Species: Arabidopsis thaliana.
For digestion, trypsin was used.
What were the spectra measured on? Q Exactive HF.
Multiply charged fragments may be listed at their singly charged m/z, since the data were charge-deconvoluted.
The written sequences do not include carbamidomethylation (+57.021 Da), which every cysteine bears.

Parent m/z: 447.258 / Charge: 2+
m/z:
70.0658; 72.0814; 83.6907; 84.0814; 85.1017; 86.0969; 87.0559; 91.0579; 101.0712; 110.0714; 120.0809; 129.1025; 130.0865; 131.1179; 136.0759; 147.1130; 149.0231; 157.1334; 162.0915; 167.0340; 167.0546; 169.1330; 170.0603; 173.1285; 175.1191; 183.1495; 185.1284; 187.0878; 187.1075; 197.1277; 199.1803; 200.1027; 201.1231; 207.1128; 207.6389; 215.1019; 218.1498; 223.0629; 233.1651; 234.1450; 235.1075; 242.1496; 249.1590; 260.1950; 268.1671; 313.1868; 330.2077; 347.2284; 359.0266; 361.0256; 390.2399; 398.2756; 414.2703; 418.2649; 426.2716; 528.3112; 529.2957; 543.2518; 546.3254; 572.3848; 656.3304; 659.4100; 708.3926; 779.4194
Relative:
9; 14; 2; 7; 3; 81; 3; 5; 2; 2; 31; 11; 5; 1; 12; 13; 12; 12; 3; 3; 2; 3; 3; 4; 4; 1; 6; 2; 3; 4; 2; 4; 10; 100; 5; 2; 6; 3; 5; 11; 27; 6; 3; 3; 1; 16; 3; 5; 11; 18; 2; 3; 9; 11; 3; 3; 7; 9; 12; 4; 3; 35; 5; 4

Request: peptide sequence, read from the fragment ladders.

The precursor m/z of 447.258 at charge 2+ translates to a neutral mass of 892.501 Da.

With water plus a proton (19.018) as the starting point, the y ladder from the C-terminus reads:
y1 147.1130: +128.0952 = K
y2 234.1450: +87.0320 = S
y3 347.2284: +113.0834 = L/I
y4 418.2649: +71.0365 = A
y5 546.3254: +128.0605 = Q
y6 659.4100: +113.0846 = L/I
Whole peptide (MH+) minus the last y ion: 234.10 = possibly A + Y, or F + S, or H + P

The steps fix [234.10 Da]LQALSK, where a mass stands for residues that they leave open. Read L as L or I.

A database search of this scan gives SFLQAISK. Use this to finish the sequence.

234.10: SF, 234.100 by calculation
Peptide mass: 892.502 Da (calculated).

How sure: near certain
Interpreted peaks:
| m/z | ion |
|---|---|
| 147.11 | y(1) +K |
| 234.15 | y(2) +S |
| 347.23 | y(3) +I |
| 418.26 | y(4) +A |
| 546.33 | y(5) +Q |
| 659.41 | y(6) +L |
| 330.21 | y(6)^2+ |
| 235.11 | b(2) +SF |
| 129.10 | y(1)-H2O |
| 130.09 | y(1)-NH3 |
| 201.12 | y(4)-NH3^2+ |
| 528.31 | y(5)-H2O |
| 529.30 | y(5)-NH3 |
| 207.11 | a(2) |
| 157.13 | int AI-CO |
| 185.13 | int AI |
| 200.10 | int QA |
| 242.15 | int LQ |
| 313.19 | int LQA |
| 426.27 | int LQAI |
| 84.08 | imm(K-NH3) |
| 86.10 | imm(L/I) |
| 101.07 | imm(Q) |
| 120.08 | imm(F) |